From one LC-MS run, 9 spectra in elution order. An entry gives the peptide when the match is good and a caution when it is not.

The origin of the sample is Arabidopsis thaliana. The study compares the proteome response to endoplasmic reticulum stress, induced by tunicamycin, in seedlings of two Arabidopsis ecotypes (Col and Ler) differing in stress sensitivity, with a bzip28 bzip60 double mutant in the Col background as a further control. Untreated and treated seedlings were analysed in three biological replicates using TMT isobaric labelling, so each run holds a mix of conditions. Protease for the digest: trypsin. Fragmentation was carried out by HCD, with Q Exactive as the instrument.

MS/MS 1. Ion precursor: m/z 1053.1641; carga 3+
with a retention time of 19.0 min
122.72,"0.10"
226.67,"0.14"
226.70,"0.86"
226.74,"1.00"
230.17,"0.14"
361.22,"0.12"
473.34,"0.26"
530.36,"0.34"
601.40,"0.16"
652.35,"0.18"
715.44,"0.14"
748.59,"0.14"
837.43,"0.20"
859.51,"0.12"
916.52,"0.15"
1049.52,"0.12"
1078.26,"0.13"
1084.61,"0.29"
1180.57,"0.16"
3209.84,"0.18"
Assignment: [TMT6plex]-MYQGAGPDMGGAGGM[Oxidation]DDDTPAGGSGGAGPK[TMT6plex] picked at isotope +1 [0.80]; alternatively [TMT6plex]-MYQGAGPDM[Oxidation]GGAGGMDDDTPAGGSGGAGPK[TMT6plex] picked at isotope +1 [0.10]
The peaks do not settle the modification site.
Assigned peaks for the leading candidate:
y3	530.36
y11	1084.61
y2	473.34
b6	837.43
b3	652.35
y4	601.40
b9	1180.57
y9	916.52
y6	715.44
whole tag	230.17
y8	859.51
b1	361.22
b8	1049.52

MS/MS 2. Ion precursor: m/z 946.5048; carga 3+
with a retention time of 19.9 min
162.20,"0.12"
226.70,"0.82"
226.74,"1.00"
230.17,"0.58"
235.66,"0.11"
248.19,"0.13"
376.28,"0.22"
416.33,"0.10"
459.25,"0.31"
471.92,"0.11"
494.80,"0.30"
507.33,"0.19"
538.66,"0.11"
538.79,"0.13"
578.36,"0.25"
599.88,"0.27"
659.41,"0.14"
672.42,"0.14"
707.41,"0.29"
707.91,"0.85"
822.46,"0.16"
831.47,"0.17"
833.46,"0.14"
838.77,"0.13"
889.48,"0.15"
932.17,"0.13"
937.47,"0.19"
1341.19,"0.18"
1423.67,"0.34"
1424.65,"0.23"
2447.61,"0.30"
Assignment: [TMT6plex]-NDTAK[TMT6plex]PLTN[Deamidated]GSLNDDDEAMK[TMT6plex] [0.80]; alternatively [TMT6plex]-NDTAK[TMT6plex]PLTNGSLNDDDEAMK[TMT6plex] picked at isotope +1 [0.05]
The 1 Da shift has two readings: isotope or deamidation.
Assigned peaks for the leading candidate:
b9^2	707.91
whole tag	230.17
y11	1423.67
b2	459.25
b5^2	494.80
y4	707.41
b7^2	599.88
y3	578.36
y11 isotope	1424.65
y1	376.28
y2	507.33
y6	937.47
y5	822.46

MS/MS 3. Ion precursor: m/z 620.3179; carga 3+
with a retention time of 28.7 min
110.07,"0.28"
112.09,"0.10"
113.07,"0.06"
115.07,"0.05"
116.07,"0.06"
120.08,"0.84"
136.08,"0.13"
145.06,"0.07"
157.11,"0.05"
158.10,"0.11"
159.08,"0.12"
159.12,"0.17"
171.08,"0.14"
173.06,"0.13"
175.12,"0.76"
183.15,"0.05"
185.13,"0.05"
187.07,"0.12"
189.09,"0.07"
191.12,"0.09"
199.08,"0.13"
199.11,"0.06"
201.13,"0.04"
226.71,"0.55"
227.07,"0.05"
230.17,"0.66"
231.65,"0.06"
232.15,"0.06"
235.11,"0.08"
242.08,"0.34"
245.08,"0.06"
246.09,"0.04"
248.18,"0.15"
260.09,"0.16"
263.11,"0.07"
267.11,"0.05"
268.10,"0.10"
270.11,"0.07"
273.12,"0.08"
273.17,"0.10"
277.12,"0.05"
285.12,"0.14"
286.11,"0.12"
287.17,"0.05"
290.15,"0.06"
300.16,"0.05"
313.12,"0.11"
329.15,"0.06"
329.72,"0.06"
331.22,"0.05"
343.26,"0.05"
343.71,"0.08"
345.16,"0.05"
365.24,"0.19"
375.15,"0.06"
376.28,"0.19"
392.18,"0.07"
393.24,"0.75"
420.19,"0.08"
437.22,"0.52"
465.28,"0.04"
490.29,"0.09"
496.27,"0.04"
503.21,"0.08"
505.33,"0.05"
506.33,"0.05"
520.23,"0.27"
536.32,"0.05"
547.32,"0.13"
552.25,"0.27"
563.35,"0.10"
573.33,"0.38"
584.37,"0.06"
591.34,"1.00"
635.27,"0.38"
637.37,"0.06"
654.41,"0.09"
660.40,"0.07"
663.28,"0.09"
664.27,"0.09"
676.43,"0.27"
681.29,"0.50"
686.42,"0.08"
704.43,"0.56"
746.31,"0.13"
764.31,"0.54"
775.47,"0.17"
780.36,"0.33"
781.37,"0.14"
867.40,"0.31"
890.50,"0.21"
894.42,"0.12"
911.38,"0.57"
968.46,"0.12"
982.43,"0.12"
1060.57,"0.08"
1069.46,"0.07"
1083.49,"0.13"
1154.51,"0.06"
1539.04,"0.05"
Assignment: [TMT6plex]-YPTIADTSVEDFDR picked at isotope +1 [0.99]
Formula: C79[13C]4H125N18[15N]O29
Assigned peaks:
b3	591.34
imm(F)	120.08
y1	175.12
b1	393.24
whole tag	230.17
b4	704.43
y3	437.22
y5	681.29
b3-18	573.33
y6	780.36
y7	867.40
y4	552.25
a4	676.43
b6	890.50
a1	365.24
b5	775.47
TS-18 internal	171.08
y6 isotope	781.37
imm(Y)	136.08
y9	1083.49
AD internal	187.07
AD-28 internal	159.08
y8	968.46
y1-17	158.10
imm(R-17)	112.09
a3	563.35
b2	490.29
y5-17	664.27
y5-18	663.28
DF-28 internal	235.11
b4-18	686.42
y2-17	273.12
y3-17	420.19
b8-18	1060.57
DF internal	263.11
TS internal	189.09
y2	290.15
y10	1154.51
ED internal	245.08
PT internal	199.11
IAD internal	300.16
y1-18	157.11
IA internal	185.13
ED-18 internal	227.07

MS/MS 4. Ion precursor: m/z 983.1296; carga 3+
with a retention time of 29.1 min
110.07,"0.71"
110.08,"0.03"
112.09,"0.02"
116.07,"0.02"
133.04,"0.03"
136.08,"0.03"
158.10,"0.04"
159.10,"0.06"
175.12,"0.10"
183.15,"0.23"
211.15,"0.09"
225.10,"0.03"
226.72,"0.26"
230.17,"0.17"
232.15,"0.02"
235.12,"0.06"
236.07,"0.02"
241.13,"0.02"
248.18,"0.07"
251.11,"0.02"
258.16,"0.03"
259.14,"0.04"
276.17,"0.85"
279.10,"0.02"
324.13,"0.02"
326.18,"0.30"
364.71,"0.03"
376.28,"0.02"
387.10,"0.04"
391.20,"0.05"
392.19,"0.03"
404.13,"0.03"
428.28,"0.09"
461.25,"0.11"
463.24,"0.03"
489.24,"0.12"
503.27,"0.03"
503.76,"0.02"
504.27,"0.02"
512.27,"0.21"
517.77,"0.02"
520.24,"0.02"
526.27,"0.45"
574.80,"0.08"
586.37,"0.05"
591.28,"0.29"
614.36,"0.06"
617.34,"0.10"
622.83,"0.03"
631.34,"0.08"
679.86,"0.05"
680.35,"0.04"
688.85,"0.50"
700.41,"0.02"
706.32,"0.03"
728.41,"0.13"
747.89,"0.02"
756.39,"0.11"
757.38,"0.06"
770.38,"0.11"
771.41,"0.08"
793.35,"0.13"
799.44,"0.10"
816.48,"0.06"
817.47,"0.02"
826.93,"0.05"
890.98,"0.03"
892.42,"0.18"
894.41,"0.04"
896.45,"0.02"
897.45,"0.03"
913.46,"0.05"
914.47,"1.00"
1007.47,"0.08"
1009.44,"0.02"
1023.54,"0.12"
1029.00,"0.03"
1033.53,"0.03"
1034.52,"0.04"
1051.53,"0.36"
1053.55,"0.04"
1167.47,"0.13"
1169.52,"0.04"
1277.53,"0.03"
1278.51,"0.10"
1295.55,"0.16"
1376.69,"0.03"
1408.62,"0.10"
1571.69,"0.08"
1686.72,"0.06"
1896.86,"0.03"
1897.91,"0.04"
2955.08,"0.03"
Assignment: [TMT6plex]-PTWNADHPIDYIQC[Carbamidomethyl]DVSDAEDTR [0.99]
Formula: C123[13C]4H188N33[15N]O45S
Assigned peaks:
b6	914.47
y2	276.17
imm(H)	110.07
b10^2	688.85
b7^2	526.27
b7	1051.53
PID internal	326.18
y5	591.28
PI-28 internal	183.15
y8	892.42
whole tag	230.17
y11	1295.55
b4	728.41
y10	1167.47
y7	793.35
a7	1023.54
PIDY internal	489.24
b11^2	770.38
y1	175.12
y11-17	1278.51
b5	799.44
y12	1408.62
PI internal	211.15
b2	428.28
b8^2	574.80
b9^2	631.34
y13	1571.69
y14	1686.72
b3	614.36
imm(W)	159.10
HP internal	235.12
b12^2	826.93
a3	586.37
y3	391.20
b10-18^2	679.86
y1-17	158.10
b7-17	1034.52
y2-17	259.14
b10-17^2	680.35
imm(Y)	136.08
IDY internal	392.19
b7-18	1033.53
y16	1896.86
y6	706.32
DHPI internal	463.24
QC[Carbamidomethyl]D internal	404.13
y11-18	1277.53
b6-17	897.45
b10	1376.69
b9-17^2	622.83
y2-18	258.16
imm(C(cam))	133.04
a4	700.41
b6-18	896.45
y4	520.24
DY internal	279.10
DY-28 internal	251.11
imm(R-17)	112.09

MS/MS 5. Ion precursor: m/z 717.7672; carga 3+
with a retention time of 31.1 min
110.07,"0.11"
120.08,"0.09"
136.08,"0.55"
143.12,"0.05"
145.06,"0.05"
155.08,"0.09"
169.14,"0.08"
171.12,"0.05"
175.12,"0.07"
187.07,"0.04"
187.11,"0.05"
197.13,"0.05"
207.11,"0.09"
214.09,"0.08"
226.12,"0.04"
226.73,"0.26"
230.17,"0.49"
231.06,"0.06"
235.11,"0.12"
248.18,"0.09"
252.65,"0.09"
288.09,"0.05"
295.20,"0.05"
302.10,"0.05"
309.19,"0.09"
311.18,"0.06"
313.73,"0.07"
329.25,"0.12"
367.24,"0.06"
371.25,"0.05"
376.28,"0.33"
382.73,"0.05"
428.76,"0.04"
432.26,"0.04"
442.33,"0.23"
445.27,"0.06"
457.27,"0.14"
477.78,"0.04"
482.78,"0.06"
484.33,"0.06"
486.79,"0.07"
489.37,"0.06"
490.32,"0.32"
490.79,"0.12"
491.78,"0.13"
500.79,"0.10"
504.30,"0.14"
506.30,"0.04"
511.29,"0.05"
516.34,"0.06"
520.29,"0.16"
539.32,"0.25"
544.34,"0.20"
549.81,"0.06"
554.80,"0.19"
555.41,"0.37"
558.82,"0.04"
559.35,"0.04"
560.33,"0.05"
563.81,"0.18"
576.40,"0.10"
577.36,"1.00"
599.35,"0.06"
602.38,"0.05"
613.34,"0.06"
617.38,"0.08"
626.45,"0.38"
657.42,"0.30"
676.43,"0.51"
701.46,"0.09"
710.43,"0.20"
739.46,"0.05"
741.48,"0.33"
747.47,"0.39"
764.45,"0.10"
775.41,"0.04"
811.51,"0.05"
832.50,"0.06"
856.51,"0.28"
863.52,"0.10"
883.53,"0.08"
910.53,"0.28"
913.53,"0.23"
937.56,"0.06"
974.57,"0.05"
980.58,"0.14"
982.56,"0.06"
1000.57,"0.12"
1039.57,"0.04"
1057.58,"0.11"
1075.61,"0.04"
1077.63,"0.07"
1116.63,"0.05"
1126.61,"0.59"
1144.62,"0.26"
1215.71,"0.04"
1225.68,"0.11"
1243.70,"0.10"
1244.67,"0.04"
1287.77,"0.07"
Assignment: [TMT6plex]-HHLFVPGPVNIPEPVIR picked at isotope +1 [0.85]
Formula: C99[13C]4H161N26[15N]O23
Assigned peaks:
whole tag	230.17
y6	710.43
b2	504.30
imm(H)	110.07
b5	863.52
b4	764.45
b3^2	309.19
imm(F)	120.08
b2^2	252.65
b3	617.38
y16-18^2	883.53
y1	175.12
y12	1287.77
y4	484.33
b1	367.24
y8	937.56
b4^2	382.73
b5^2	432.26

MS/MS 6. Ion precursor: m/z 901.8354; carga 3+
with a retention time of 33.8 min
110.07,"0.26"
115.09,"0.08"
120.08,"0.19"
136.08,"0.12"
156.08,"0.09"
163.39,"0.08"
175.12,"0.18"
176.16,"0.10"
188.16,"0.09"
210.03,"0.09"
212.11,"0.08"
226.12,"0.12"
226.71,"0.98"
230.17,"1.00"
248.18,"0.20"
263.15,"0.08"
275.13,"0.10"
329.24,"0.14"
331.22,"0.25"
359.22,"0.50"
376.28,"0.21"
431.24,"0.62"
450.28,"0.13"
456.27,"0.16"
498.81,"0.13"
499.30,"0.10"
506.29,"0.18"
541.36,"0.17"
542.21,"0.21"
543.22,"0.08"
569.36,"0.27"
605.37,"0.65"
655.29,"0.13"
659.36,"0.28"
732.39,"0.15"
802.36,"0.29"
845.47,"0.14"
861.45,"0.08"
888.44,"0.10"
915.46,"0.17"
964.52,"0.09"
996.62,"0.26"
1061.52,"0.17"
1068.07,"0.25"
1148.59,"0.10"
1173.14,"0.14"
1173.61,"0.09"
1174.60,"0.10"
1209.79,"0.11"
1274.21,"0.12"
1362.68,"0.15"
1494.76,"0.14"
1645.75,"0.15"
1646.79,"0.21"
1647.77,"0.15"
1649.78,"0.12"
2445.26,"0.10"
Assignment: [TMT6plex]-EPIPQFYFQN[Deamidated]GRPPPSEIK[TMT6plex] [0.75]
Assigned peaks:
whole tag	230.17
y9^2	605.37
b1	359.22
b3	569.36
y7	996.62
a1	331.22
y16^2	1068.07
y1	376.28
imm(F)	120.08
a3	541.36
b2	456.27
b10	1494.76
y18^2	1173.14
y7^2	498.81
y6^2	450.28
imm(Y)	136.08

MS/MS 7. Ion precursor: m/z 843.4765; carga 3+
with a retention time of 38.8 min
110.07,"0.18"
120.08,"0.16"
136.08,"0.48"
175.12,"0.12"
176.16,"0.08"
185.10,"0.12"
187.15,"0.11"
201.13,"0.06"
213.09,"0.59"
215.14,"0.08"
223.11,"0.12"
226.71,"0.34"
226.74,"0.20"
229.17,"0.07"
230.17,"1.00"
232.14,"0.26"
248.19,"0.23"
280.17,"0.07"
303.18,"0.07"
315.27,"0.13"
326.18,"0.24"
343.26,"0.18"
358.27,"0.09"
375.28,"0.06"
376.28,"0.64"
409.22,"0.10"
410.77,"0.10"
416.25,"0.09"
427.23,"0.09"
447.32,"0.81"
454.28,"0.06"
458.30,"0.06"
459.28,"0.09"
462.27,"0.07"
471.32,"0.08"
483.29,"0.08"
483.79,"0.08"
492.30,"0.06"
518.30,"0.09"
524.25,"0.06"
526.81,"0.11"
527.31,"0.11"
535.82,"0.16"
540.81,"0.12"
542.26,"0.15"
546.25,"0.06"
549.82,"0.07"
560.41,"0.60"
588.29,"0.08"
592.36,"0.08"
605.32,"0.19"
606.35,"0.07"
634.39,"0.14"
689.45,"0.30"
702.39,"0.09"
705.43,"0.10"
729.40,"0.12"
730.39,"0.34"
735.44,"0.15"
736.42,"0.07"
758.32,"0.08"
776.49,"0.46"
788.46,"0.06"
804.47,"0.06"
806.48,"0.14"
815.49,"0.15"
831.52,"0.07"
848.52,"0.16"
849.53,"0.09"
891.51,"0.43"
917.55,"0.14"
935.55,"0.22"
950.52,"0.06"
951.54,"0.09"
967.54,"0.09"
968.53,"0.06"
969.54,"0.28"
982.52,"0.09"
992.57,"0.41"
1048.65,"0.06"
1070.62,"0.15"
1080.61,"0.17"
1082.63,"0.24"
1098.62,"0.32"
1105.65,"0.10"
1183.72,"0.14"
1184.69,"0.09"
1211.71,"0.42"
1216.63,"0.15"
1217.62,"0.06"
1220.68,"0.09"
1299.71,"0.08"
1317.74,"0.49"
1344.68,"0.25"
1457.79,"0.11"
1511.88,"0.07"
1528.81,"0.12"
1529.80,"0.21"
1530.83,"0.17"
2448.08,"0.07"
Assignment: K[TMT6plex]FETLSYLPDLTDSELAK[TMT6plex] [0.95]
Formula: C110[13C]8H188N22[15N]2O36
Assigned peaks:
whole tag	230.17
y2	447.32
y1	376.28
y3	560.41
PD internal	213.09
y10	1317.74
imm(Y)	136.08
y5	776.49
y6	891.51
b8	1211.71
y7	992.57
b7	1098.62
y4	689.45
LPD internal	326.18
b6	935.55
b7-18	1080.61
b5	848.52
imm(F)	120.08
PDLTD internal	542.26
b4	735.44
a7	1070.62
a8	1183.72
b6-18	917.55
b3	634.39
PD-28 internal	185.10
b7-18^2	540.81
TL-28 internal	187.15
y8	1105.65
b6-18^2	459.28
PDLT internal	427.23
y1-18	358.27
b5 isotope	849.53
y9	1220.68
b5-17^2	416.25
y10-18	1299.71
TL internal	215.14
b8^2	606.35
b7^2	549.82
LS internal	201.13

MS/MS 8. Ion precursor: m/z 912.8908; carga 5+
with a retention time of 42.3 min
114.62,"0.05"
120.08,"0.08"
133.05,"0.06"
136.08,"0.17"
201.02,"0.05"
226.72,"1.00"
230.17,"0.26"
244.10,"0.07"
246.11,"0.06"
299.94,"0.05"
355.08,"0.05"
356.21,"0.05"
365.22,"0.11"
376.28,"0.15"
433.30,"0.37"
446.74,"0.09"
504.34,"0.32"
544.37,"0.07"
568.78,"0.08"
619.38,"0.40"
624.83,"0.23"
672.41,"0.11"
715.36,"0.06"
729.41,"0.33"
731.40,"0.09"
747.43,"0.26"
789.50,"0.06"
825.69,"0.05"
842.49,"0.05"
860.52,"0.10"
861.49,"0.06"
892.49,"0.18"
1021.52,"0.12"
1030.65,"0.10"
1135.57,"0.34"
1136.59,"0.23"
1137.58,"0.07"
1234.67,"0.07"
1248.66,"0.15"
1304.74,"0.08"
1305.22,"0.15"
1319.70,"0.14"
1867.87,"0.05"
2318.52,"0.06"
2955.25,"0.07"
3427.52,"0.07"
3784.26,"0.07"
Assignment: [TMT6plex]-LEEAGYENIAC[Carbamidomethyl]VTSGLQSVK[TMT6plex]PGTFESVGSTELQN[Deamidated]AGK[TMT6plex] picked at isotope +1 [0.90]
Formula: C189[13C]12H323N46[15N]3O68S
Assigned peaks:
y4	619.38
y2	433.30
b8	1135.57
b5	729.41
y3	504.34
y5	747.43
whole tag	230.17
b8 isotope	1136.59
b6	892.49
imm(Y)	136.08
b9	1248.66
b20^2 isotope	1305.22
y1	376.28
b10	1319.70
b7	1021.52
y6	860.52
b20^2	1304.74
imm(F)	120.08
y10	1234.67
SVK[TMT6plex] internal	544.37
b8 2nd isotope	1137.58
EN internal	244.10
imm(C(cam))	133.05
TSG internal	246.11

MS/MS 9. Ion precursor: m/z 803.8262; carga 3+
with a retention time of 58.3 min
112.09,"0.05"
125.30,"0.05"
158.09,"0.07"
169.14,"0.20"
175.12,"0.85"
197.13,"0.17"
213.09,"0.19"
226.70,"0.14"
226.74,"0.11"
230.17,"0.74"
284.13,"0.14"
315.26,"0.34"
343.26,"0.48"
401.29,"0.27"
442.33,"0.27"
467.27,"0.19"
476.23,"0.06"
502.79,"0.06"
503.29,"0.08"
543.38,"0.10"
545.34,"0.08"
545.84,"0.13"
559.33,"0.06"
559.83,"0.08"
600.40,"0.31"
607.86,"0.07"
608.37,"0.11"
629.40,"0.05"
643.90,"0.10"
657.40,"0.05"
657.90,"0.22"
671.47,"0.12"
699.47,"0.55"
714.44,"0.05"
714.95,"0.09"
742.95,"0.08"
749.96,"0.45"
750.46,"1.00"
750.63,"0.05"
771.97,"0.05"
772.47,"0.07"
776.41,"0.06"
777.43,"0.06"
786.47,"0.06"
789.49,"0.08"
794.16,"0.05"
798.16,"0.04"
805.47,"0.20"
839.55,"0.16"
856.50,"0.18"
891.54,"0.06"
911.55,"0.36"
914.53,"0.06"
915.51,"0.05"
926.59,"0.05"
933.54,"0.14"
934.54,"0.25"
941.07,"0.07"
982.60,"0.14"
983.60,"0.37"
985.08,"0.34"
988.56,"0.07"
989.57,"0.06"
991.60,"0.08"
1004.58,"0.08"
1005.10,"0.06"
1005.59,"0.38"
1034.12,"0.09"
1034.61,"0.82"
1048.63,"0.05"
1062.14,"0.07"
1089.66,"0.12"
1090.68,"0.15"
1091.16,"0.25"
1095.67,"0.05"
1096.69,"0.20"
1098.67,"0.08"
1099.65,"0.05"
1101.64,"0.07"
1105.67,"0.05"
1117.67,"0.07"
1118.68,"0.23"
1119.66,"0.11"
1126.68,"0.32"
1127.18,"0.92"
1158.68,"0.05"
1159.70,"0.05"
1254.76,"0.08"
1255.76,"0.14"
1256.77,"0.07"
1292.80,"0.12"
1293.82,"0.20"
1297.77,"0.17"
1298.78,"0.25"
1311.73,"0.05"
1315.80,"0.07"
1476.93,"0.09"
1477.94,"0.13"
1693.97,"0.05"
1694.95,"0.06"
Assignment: not identified